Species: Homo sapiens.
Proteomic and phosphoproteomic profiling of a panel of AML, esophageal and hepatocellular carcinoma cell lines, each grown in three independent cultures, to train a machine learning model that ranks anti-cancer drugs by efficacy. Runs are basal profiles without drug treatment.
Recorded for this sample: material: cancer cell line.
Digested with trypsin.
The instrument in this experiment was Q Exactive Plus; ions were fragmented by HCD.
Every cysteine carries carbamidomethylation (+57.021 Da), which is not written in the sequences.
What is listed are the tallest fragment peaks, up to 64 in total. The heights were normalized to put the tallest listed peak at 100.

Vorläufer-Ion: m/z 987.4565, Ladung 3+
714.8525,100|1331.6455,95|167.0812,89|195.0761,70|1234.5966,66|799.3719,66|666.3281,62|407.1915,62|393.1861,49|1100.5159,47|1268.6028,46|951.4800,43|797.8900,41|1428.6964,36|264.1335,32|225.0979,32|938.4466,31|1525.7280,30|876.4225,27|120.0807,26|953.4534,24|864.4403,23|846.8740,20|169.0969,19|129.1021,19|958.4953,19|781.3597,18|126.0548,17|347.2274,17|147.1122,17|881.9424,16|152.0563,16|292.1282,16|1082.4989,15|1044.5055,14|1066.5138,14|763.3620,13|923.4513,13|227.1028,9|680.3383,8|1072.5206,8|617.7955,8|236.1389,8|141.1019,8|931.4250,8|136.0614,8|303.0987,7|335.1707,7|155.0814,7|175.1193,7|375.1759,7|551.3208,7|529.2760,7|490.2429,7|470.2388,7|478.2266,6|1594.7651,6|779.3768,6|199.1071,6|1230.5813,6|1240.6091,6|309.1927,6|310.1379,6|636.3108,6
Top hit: HSPAPPPDPGFPAPS[Phospho]PPPADSPSEGFSLK (confidence 99%)
Mods: phosphorylation on S15
Chemical formula: C132H191N32O44P
Theoretical neutral mass: 2959.3430 Da
Explained intensity: 69%
Backbone bonds with an ion: 16 of 28
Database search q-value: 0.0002
Organism: Homo sapiens
Order not shown by the fragments: H1-S2, P3-A4, P6-D8, P9-G10, P12-A13, P14-S15, P18-A19, P22-E24, G25-F26, S27-L28
Peak annotations: 120.0807 [immonium F], 129.1021 [y_1-H2O], 141.1019 [internal PA-CO], 147.1122 [y_1], 155.0814 [internal PG], 169.0969 [internal PA], 225.0979 [b_2], 292.1282 [internal GFS], 310.1379 [internal PPD], 347.2274 [y_3], 375.1759 [b_4-H2O], 393.1861 [b_4], 407.1915 [internal PPPD], 470.2388 [internal PGFPA], 478.2266 [internal PPPAD], 490.2429 [b_5], 551.3208 [y_5], 617.7955 [y_12++], 666.3281 [y_13++], 714.8525 [y_14++], 781.3597 [b_8-H2O], 797.8900 [y_16-H3PO4++], 799.3719 [b_8], 846.8740 [y_16++], 864.4403 [y_8], 881.9424 [y_18-H3PO4++], 951.4800 [y_9], 953.4534 [b_10], 1066.5138 [y_10], 1072.5206 [a_11], 1082.4989 [b_11-H2O], 1100.5159 [b_11], 1234.5966 [y_12], 1240.6091 [a_13], 1268.6028 [b_13], 1331.6455 [y_13], 1428.6964 [y_14], 1594.7651 [y_16-H3PO4]